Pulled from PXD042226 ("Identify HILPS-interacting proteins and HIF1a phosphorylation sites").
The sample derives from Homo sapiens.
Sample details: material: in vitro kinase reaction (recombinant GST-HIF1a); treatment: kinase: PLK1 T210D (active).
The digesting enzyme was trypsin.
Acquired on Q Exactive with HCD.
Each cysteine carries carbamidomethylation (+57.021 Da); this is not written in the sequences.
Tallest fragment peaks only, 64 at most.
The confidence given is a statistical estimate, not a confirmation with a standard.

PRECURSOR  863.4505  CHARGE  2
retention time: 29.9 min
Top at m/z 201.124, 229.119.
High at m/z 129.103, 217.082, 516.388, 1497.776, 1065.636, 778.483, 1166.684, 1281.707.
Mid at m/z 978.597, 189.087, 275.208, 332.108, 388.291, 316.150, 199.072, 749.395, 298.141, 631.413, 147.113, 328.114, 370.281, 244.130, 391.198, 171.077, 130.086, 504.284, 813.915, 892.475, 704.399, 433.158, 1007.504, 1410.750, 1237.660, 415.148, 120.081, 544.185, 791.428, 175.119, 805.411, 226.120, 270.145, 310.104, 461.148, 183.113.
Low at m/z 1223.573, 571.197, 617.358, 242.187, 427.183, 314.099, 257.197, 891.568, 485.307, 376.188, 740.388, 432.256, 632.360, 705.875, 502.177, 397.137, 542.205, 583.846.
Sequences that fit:
- VESEDTSSLFDKLKK (99%)
Modified residues: none
Molecular formula: C75H124N18O28
Monoisotopic mass: 1724.8832 Da
Precursor error: +1.9 ppm
Share of listed intensity explained: 86%
Cleavages seen: 14 of 14
From protein: Hypoxia-inducible factor 1-alpha (HIF1A, Q16665)
Position in protein: 378-392
Measured neutral mass: 1724.886 Da
Peak identities:
- a2, 201.124
- b2, 229.119
- y1-H2O, 129.103
- int ES, 217.082
- y4, 516.388
- y13, 1497.776
- y9, 1065.636
- y6, 778.483
- y10, 1166.684
- y11, 1281.707
- y8, 978.597
- int TS, 189.087
- y2, 275.208
- int SED, 332.108
- y3, 388.291
- b3, 316.150
- int ES-H2O, 199.072
- y13^2, 749.395
- b3-H2O, 298.141
- y5, 631.413
- y1, 147.113
- y3-H2O, 370.281
- int DK, 244.130
- int FDK, 391.198
- int TS-H2O, 171.077
- y1-NH3, 130.086
- int LFDK, 504.284
- y14^2, 813.915
- int SEDT, 433.158
- y12, 1410.750
- imm(F), 120.081
- int KL, 242.187
- b4-H2O, 427.183
- int SED-H2O, 314.099
- y2-H2O, 257.197
- y7, 891.568
- int DKLK, 485.307
- int LFD, 376.188
- y13-H2O^2, 740.388
- y12^2, 705.875
- b5-H2O, 542.205
- y10^2, 583.846